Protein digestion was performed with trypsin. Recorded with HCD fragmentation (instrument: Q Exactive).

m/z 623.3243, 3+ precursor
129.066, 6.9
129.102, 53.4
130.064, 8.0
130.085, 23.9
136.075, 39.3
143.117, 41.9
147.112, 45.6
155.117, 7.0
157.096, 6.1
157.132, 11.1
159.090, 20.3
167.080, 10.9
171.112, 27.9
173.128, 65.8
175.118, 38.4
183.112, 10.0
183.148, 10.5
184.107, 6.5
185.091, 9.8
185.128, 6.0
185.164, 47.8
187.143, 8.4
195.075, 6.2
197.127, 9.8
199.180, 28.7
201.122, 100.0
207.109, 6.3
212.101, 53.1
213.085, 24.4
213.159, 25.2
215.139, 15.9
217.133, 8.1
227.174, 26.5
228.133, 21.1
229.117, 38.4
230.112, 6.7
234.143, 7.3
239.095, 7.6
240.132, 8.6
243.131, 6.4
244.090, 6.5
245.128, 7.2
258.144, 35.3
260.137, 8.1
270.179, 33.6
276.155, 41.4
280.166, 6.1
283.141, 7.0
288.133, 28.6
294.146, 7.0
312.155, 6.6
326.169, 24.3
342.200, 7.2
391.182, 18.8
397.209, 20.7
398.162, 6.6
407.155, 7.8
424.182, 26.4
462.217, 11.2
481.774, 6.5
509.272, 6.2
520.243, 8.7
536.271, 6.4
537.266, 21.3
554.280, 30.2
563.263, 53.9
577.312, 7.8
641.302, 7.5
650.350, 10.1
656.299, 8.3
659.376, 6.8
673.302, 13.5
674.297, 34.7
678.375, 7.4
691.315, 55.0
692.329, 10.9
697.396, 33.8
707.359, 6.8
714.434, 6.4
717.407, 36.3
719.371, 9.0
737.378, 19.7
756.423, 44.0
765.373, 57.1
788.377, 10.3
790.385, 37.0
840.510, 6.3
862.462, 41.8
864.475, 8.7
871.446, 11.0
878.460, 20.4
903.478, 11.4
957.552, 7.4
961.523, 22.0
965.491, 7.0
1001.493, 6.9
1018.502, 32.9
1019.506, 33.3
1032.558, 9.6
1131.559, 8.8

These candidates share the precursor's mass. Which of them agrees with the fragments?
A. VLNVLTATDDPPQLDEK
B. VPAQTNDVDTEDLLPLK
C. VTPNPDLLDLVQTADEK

Candidate C. Matching the b and y ions to the spectrum gives 4 for A, 2 for B and 13 for C.

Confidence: 0.99
Fragment annotation: 129.102 (y1-H2O), 130.085 (y1-NH3), 147.112 (y1), 173.128 (a2), 183.112 (b2-H2O), 201.122 (b2), 258.144 (y2-H2O), 270.179 (a3), 276.155 (y2), 280.166 (b3-H2O), 326.169 (internal PDL), 342.200 (internal DLL), 391.182 (y3), 424.182 (internal PNPD), 462.217 (y4), 509.272 (b5), 537.266 (internal PNPDL), 554.280 (internal PDLLD), 563.263 (y5), 650.350 (internal PNPDLL), 673.302 (y6-H2O), 674.297 (y6-NH3), 691.315 (y6), 719.371 (b7-H2O), 737.378 (b7), 790.385 (y7), 903.478 (y8), 965.491 (b9), 1018.502 (y9), 1019.506 (y9 isotope)